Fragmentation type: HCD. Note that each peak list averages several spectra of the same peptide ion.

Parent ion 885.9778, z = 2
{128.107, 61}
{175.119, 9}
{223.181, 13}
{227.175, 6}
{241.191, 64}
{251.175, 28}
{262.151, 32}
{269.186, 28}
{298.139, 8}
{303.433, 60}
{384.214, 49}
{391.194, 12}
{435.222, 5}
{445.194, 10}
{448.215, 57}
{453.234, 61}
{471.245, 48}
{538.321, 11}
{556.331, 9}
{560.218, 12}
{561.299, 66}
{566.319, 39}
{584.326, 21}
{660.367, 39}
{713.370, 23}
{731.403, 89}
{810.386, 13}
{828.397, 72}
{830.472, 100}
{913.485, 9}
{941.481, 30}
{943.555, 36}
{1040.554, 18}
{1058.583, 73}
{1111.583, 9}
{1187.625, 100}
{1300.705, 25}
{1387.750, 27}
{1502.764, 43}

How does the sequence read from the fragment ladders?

For precursor m/z 885.9778 and charge 2+: neutral mass 1769.941 Da.

The y ions, taken from the C-terminus, build up from water plus a proton (19.018):
y1 175.119: +156.101 = R
y2 262.151: +87.032 = S
y3 391.194: +129.043 = E
y4 448.215: +57.021 = G
y5 561.299: +113.084 = L/I
y6 660.367: +99.068 = V
y7 731.403: +71.036 = A
y8 830.472: +99.069 = V
y9 943.555: +113.083 = L/I
y10 1058.583: +115.028 = D
y11 1187.625: +129.042 = E
y12 1300.705: +113.080 = L/I
y13 1387.750: +87.045 = S
y14 1502.764: +115.014 = D
Intact peptide (MH+) less the final y ion: 268.18 = a gap that this step does not resolve

With a proton (1.007) as the starting point, the b ladder from the N-terminus reads:
b? 269.186: +268.179 = a gap that this step does not resolve
b? 384.214: +115.028 = D
b? 471.245: +87.031 = S
b? 584.326: +113.081 = L/I
b? 713.370: +129.044 = E
b? 828.397: +115.027 = D
b? 941.481: +113.084 = L/I
b? 1040.554: +99.073 = V
b? 1111.583: +71.029 = A

These steps get as far as {268.179}DSLEDLVAVLGESR, leaving the gaps open. Read L as L or I.

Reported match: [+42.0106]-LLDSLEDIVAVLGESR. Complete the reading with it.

The gap of 268.179 is [+42.0106]-LL, calculated 268.179.
Calculated mass 1769.941 Da; observed 1769.941 Da.

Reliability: 99%
Identified fragments: {"128.107": "a1", "175.119": "y1", "241.191": "a2", "251.175": "b2-H2O", "262.151": "y2", "269.186": "b2", "384.214": "b3", "391.194": "y3", "445.194": "internal DSLE", "448.215": "y4", "453.234": "b4-H2O", "471.245": "b4", "556.331": "a5", "561.299": "y5", "566.319": "b5-H2O", "584.326": "b5", "660.367": "y6", "713.370": "b6", "731.403": "y7", "810.386": "b7-H2O", "828.397": "b7", "830.472": "y8", "913.485": "a8", "941.481": "b8", "943.555": "y9", "1040.554": "b9", "1058.583": "y10", "1111.583": "b10", "1187.625": "y11", "1300.705": "y12", "1387.750": "y13", "1502.764": "y14"}